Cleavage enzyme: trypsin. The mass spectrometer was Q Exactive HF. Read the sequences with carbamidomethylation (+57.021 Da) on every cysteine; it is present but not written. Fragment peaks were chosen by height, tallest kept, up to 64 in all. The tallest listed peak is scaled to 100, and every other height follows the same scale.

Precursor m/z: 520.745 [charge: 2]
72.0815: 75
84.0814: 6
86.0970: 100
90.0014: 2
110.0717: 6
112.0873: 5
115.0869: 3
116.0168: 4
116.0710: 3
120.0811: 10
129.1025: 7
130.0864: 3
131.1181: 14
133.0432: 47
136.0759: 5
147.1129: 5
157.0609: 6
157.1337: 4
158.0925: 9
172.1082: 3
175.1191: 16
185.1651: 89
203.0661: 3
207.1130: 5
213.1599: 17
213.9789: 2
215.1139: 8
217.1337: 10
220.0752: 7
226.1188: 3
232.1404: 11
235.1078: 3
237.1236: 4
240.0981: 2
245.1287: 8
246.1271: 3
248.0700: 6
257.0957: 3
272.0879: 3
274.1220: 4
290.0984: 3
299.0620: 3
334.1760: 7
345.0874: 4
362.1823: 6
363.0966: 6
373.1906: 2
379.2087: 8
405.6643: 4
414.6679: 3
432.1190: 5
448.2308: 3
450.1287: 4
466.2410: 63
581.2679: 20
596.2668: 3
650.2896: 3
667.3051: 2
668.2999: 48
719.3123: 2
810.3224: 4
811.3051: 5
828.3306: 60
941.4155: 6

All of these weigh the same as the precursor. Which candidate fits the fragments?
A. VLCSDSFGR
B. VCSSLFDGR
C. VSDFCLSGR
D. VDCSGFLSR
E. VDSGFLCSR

VLCSDSFGR, option A. b and y ions with a match: 11 for A, 3 for B, 3 for C, 2 for D and 2 for E.

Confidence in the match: 99%
Annotation: 72.0815 [V immonium]; 86.0970 [L/I immonium]; 112.0873 [R-NH3 immonium]; 120.0811 [F immonium]; 133.0432 [C(cam) immonium]; 158.0925 [y1-NH3]; 175.1191 [y1]; 185.1651 [a2]; 203.0661 [int. SD]; 207.1130 [int. SF-CO]; 213.1599 [b2]; 215.1139 [y2-NH3]; 220.0752 [int. CS-CO]; 232.1404 [y2]; 235.1078 [int. SF]; 246.1271 [int. LC-CO]; 248.0700 [int. CS]; 272.0879 [int. SDS-H2O]; 274.1220 [int. LC]; 290.0984 [int. SDS]; 345.0874 [int. CSD-H2O]; 362.1823 [y3-NH3]; 363.0966 [int. CSD]; 373.1906 [b3]; 379.2087 [y3]; 405.6643 [y7-H2O++]; 414.6679 [y7++]; 448.2308 [y4-H2O]; 450.1287 [int. CSDS]; 466.2410 [y4]; 581.2679 [y5]; 650.2896 [y6-H2O]; 668.2999 [y6]; 810.3224 [y7-H2O]; 811.3051 [y7-NH3]; 828.3306 [y7]; 941.4155 [y8]